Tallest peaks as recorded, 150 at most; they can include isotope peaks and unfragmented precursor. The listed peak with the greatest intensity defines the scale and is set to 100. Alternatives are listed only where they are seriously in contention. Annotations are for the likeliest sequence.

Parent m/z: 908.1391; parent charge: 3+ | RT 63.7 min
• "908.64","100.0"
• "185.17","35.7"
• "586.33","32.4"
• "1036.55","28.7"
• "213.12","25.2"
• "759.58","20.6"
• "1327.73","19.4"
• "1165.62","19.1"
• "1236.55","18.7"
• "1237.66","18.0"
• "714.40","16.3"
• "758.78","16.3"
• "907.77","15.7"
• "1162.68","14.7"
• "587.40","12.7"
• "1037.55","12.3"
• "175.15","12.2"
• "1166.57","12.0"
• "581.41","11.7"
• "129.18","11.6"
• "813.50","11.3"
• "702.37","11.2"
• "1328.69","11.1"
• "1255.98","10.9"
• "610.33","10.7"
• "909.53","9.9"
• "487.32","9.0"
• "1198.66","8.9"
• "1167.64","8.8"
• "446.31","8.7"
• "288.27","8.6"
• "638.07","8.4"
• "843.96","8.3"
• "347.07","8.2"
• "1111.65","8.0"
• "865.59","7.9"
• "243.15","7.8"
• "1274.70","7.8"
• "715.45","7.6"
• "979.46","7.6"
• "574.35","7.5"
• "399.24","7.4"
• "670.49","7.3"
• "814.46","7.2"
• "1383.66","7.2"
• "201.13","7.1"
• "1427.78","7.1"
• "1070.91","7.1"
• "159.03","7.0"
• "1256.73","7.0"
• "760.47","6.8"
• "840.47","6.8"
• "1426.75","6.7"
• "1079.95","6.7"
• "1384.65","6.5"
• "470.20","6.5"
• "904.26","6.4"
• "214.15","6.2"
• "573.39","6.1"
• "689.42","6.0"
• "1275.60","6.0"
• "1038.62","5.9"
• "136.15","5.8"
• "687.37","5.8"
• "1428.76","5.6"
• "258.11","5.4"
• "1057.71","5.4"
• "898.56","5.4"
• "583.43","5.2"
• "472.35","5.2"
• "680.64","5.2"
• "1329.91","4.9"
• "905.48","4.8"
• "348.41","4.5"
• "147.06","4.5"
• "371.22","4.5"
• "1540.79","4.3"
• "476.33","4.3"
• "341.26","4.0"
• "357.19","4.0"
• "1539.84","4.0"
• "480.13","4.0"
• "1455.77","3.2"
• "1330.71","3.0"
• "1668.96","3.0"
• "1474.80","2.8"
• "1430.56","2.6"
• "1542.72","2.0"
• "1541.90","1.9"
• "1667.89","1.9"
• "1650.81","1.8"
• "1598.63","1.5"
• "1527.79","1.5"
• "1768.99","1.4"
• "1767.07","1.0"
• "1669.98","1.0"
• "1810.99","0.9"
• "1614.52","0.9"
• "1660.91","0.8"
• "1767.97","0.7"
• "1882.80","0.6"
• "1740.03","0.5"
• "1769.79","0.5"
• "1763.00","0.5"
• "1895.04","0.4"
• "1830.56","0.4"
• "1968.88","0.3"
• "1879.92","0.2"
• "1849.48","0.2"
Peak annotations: 136.15 -> Imm-Y, 175.15 -> y1+, 185.17 -> a2+, 201.13 -> y3++, 213.12 -> b2+, 288.27 -> y2+, 371.22 -> a4+, 399.24 -> b4+, 470.20 -> b5+, 472.35 -> y4+, 573.39 -> y5+, 670.49 -> b13++, 702.37 -> y6+, 714.40 -> y19+++, 840.47 -> b8+, 843.96 -> b16++, 865.59 -> y7+, 979.46 -> y8+, 1036.55 -> y9+, 1037.55 -> y9+ M+1, 1070.91 -> y19++, 1111.65 -> a11+, 1162.68 -> y21++, 1165.62 -> y10+, 1166.57 -> y10+ M+1, 1236.55 -> y11+, 1237.66 -> y11+ M+1, 1255.98 -> y23++, 1274.70 -> b24++, 1383.66 -> y12+, 1384.65 -> y12+ M+1, 1539.84 -> b15-H2O+, 1540.79 -> b15-NH3+, 1541.90 -> b15-NH3+ M+1
Leading candidate: VLADALKEKGNEAFAEGNYETAILR 0.99
Modified residues: none
Mass error: -0.7 ppm
Cleavages seen: 17 of 24
Species: Homo sapiens
Precursor neutral mass: 2721.395 Da
Residues the ladder does not order: V1-L2, A3-D4, K7-E8, K9-A13

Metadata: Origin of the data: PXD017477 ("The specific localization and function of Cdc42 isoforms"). The sample was prepared from Homo sapiens. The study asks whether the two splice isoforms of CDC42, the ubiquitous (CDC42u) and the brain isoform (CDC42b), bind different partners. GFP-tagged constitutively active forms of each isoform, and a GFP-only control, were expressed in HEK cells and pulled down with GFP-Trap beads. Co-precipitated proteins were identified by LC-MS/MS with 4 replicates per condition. Recorded for this sample: strain: HEK; material: cell lysate; extract: GFP-Trap immunoprecipitation, on-bead trypsin/LysC digest; time: 2 days after transfection. The protease used was trypsin. Instrument and fragmentation method: Orbitrap Fusion, HCD. Fragments were measured at unit resolution, so match them within 0.5 m/z.